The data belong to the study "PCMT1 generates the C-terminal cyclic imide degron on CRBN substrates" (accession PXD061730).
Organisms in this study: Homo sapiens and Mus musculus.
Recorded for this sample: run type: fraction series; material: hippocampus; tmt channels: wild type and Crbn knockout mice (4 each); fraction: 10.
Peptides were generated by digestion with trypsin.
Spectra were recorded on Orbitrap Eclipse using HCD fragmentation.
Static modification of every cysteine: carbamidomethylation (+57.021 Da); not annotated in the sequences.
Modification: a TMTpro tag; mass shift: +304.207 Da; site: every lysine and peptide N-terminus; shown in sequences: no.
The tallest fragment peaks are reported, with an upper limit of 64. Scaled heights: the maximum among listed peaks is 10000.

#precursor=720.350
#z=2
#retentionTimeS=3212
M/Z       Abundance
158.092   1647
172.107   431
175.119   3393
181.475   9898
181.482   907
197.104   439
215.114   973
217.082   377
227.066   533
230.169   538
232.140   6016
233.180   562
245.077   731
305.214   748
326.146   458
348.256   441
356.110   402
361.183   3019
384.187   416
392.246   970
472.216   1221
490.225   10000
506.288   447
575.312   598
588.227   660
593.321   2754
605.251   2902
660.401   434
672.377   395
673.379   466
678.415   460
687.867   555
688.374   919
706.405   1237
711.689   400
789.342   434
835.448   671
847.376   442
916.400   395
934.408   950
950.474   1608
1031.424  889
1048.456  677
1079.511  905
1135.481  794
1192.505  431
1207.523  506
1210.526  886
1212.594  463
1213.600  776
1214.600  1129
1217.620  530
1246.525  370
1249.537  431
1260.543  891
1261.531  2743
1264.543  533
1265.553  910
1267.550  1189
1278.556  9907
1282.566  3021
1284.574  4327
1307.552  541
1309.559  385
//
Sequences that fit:
1. SNSLEDEEGR (confidence 0.99)
Mods: only the fixed ones | Elemental formula: C51[13C]7H95N15[15N]2O25 | Matched intensity: 48% | Organism: Mus musculus
Assigned peaks:
- 158.092: y1-NH3
- 175.119: y1
- 215.114: y2-NH3
- 217.082: ED-CO internal
- 227.066: ED-H2O internal
- 232.140: y2
- 245.077: ED internal
- 305.214: whole tag
- 361.183: y3
- 392.246: b1
- 472.216: y4-H2O
- 490.225: y4
- 506.288: b2
- 575.312: b3-H2O
- 588.227: y5-NH3
- 593.321: b3
- 605.251: y5
- 706.405: b4
- 835.448: b5
- 847.376: y7
- 916.400: y8-H2O
- 934.408: y8
- 950.474: b6
- 1031.424: y9-NH3
- 1048.456: y9
- 1079.511: b7